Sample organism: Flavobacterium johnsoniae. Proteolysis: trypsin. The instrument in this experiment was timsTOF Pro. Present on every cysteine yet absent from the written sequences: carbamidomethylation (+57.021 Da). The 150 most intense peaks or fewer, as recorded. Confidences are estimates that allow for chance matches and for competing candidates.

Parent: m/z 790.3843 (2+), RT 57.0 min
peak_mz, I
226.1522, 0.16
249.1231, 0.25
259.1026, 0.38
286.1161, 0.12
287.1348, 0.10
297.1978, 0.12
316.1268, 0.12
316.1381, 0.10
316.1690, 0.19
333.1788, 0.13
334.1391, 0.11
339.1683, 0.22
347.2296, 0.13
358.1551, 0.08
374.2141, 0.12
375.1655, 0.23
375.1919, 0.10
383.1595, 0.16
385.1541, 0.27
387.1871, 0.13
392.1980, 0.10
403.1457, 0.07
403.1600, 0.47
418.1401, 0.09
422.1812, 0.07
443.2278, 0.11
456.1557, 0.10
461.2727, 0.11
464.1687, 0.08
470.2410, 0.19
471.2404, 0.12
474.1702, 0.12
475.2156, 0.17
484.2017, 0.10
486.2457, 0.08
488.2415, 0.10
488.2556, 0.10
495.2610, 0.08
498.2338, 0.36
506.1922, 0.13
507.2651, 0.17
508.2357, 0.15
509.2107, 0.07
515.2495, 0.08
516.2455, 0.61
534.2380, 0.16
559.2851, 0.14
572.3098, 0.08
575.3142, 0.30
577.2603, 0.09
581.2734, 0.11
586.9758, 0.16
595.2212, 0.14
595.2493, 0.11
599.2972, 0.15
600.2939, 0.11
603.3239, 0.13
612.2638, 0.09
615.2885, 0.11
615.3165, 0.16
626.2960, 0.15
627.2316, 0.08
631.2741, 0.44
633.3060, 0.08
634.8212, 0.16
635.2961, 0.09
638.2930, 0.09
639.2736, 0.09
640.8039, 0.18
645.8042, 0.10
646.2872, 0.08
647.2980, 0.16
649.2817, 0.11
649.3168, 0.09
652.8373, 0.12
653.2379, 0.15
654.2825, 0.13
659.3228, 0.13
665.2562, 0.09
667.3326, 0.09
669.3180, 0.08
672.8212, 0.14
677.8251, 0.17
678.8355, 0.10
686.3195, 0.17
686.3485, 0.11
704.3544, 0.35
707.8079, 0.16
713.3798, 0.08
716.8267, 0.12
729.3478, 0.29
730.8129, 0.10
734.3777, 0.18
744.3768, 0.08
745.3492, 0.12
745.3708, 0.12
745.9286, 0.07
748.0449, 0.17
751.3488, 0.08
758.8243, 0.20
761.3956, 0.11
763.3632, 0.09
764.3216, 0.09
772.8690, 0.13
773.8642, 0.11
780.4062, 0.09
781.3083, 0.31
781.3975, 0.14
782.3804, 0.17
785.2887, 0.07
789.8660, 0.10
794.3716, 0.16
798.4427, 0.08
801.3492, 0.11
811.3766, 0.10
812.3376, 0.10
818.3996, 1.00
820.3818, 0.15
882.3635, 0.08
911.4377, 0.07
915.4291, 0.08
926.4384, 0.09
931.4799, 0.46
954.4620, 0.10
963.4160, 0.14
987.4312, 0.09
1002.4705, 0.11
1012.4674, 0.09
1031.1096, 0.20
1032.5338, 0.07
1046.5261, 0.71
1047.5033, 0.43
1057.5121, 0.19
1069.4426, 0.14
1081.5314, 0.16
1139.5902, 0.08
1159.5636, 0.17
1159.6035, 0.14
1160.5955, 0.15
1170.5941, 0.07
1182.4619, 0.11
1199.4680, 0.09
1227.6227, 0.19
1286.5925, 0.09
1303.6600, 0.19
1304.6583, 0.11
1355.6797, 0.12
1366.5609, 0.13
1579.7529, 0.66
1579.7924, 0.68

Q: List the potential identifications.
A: EFGSLDINENNSLK (almost certain)

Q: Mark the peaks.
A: 249.1231 a2, 259.1026 b2-H2O, 316.1268 b3-H2O, 334.1391 b3, 347.2296 y3, 403.1600 b4-H2O, 461.2727 y4, 515.2495 y9-NH3(2+), 516.2455 b5-H2O, 575.3142 y5, 631.2741 b6-H2O, 649.2817 b6, 686.3485 y6-H2O, 704.3544 y6, 818.3996 y7, 931.4799 y8, 987.4312 b9-H2O, 1046.5261 y9, 1159.6035 y10, 1303.6600 y12, 1304.6583 y12+i, 1579.7529 precursor

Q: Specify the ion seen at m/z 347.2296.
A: m/z 347.2296, ion y3, the last 3 residues (SLK), charge 1+.

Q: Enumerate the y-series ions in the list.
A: y3, y4, y5, y6, y7, y8, y9, y10 and y12.